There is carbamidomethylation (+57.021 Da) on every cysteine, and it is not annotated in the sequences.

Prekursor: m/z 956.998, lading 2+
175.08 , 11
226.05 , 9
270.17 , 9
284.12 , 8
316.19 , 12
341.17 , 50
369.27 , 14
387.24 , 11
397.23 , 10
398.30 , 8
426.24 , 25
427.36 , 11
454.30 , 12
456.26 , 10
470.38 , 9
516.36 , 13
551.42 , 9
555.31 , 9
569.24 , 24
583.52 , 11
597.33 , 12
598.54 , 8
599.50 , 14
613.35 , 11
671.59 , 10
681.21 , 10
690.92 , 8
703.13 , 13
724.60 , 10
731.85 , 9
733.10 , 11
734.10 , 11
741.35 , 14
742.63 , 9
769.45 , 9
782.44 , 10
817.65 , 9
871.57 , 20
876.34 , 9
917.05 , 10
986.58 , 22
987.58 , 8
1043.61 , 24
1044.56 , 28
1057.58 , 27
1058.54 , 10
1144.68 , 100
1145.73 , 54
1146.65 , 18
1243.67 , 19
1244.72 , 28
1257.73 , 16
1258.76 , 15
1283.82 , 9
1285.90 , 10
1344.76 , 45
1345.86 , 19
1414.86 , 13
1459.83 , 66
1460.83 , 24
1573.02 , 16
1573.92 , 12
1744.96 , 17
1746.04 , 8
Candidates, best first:
* PAGDIDSLSADEIIEIVR, probability 99%
Share of listed intensity explained: 63% | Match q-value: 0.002 | Precursor neutral mass: 1911.981 Da | Order not fixed by the main ion series: P1-A2, I16-V17
Ions assigned:
175.08,y1
226.05,b3
341.17,b4
369.27,y3-H2O
387.24,y3
426.24,a5
454.30,b5
516.36,y4
551.42,b6-H2O
569.24,b6
741.35,a8
742.63,y6
769.45,b8
871.57,y7
986.58,y8
987.58,y8 iso1
1057.58,y9
1058.54,y9 iso1
1144.68,y10
1145.73,y10 iso1
1257.73,y11
1258.76,y11 iso1
1344.76,y12
1345.86,y12 iso1
1459.83,y13
1460.83,y13 iso1
1573.02,y14
1573.92,y14 iso1
1744.96,y16
1746.04,y16 iso1

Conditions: Sample details: organism: enrichment culture (Acetobacterium wieringae and Comamonas sp.); material: cells; medium: H2/bicarbonate minimal medium; treatment: isoprene; time: 10 days. For digestion, trypsin was used. Fragmentation by HCD; spectra measured on Orbitrap Fusion Lumos. Fragments were measured at unit resolution, so match them within 0.5 m/z.